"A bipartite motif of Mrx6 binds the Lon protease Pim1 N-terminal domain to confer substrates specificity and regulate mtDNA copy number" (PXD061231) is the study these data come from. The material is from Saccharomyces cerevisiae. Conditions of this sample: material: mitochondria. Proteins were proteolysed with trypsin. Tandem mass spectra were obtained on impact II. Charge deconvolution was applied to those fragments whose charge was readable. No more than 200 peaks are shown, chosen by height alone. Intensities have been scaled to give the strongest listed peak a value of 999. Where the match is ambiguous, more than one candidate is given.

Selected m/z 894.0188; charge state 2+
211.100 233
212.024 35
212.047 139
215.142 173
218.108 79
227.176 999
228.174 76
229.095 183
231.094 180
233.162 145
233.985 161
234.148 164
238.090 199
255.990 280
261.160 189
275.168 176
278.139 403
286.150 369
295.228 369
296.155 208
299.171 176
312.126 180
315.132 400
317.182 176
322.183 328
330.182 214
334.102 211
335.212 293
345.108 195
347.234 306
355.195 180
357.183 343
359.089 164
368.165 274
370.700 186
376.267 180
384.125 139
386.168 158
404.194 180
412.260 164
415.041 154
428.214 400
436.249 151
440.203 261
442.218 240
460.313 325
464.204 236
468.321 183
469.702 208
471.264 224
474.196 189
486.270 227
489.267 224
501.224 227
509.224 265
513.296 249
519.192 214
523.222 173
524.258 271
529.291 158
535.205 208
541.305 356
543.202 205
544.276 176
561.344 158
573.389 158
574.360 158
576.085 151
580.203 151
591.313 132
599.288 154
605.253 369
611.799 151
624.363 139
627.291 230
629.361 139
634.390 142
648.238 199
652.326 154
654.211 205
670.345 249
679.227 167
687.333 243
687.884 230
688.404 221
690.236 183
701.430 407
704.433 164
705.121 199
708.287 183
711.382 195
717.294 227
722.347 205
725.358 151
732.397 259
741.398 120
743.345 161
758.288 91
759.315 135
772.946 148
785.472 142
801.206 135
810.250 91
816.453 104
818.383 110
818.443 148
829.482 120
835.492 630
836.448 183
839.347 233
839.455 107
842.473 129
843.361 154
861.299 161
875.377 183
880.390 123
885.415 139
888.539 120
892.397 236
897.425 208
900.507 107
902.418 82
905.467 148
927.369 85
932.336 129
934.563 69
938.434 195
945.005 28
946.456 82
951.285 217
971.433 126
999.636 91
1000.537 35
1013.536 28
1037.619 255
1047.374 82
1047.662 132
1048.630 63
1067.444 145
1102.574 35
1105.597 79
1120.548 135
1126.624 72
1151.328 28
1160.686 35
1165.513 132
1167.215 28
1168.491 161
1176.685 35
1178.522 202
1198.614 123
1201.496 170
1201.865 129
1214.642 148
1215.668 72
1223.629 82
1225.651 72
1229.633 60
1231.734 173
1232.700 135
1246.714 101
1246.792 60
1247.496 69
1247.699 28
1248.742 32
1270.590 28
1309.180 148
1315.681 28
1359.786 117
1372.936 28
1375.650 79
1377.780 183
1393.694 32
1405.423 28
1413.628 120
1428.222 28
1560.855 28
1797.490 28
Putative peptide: LLGQEAQLVFDILISK
P(correct): 0.99
Modified residues: none
Chemical formula: C83H139N19O24
Monoisotopic mass: 1786.0240 Da
Mass error: -0.6 ppm
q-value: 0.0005
Protein's organism: Saccharomyces cerevisiae
Peak identities:
234.148,y2
347.234,y3
460.313,y4
573.389,y5
835.492,y7
934.563,y8
1047.662,y9
688.404,y12^2+
1560.855,y14
227.176,b2
412.260,b4
541.305,b5
1214.642,b11
836.448,b8-NH3